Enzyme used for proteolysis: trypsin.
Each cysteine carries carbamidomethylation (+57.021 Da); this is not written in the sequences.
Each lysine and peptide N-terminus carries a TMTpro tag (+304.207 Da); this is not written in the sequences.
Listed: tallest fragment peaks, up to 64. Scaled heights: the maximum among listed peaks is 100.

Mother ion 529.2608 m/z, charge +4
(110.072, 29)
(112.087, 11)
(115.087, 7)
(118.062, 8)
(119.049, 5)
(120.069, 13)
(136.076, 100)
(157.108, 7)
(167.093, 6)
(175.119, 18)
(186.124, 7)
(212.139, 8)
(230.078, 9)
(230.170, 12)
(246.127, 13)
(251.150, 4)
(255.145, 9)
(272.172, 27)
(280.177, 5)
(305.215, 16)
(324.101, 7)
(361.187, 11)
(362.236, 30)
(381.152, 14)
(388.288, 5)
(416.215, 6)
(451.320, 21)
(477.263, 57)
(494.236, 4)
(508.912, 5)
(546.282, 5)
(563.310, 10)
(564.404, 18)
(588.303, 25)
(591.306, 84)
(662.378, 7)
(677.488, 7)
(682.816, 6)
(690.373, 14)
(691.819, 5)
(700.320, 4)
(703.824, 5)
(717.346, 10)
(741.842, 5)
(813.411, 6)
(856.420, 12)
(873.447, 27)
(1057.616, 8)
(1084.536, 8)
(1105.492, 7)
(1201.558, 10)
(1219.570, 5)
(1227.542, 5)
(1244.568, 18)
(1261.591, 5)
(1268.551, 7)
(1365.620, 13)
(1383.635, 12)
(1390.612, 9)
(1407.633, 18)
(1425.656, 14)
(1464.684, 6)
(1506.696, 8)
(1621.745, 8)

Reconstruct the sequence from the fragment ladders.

A neutral mass of 2113.014 Da follows from the precursor at m/z 529.2608 with charge 4+.

y ions, from the C-terminus, starting at water plus a proton (19.018):
y1 175.119: +156.101 = R
y2 272.172: +97.053 = P
y4 588.303: +316.131 = perhaps C(+57.02) + R (order unknown)
y5 717.346: +129.043 = E
y6 873.447: +156.101 = R
y? 1261.591: +388.144 = residues not identified by this step
Mass difference, last y ion to MH+: 852.43 = residues not identified by this step

b series | from N-terminus | start H+ (1.007):
b1 362.236: +361.229 = G with the terminal +304.21
b2 477.263: +115.027 = perhaps D
b3 591.306: +114.043 = N
b4 690.373: +99.067 = V

Between the cleavages of b 690.373 and y 1261.591, by the precursor mass: 163.06 = Y

Partial sequence: G[gap 115.027]NVY[gap 388.144]RE[gap 316.131]PR.

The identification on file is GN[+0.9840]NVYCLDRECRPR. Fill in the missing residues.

- N[+0.9840]: calculated 115.027, observed 115.027
- C[+57.0215]LD: calculated 388.142, observed 388.144
- C[+57.0215]R: calculated 316.132, observed 316.131
Its calculated mass is 2113.012 Da, and the precursor gives 2113.014.

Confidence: 0.95
Fragment matches: 175.119 y1; 272.172 y2; 588.303 y4; 717.346 y5; 873.447 y6; 1261.591 y9; 362.236 b1; 477.263 b2; 591.306 b3; 690.373 b4; 157.108 y1-H2O; 255.145 y2-NH3; 700.320 y5-NH3; 856.420 y6-NH3; 1084.536 y8-NH3; 1244.568 y9-NH3; 1407.633 y10-NH3; 703.824 y10-H2O^2; 1506.696 y11-NH3; 563.310 a3; 662.378 a4; 230.078 int. N[+0.9840]N; 324.101 int. YC; 112.087 immonium R-NH3; 136.076 immonium Y; 305.215 intact tag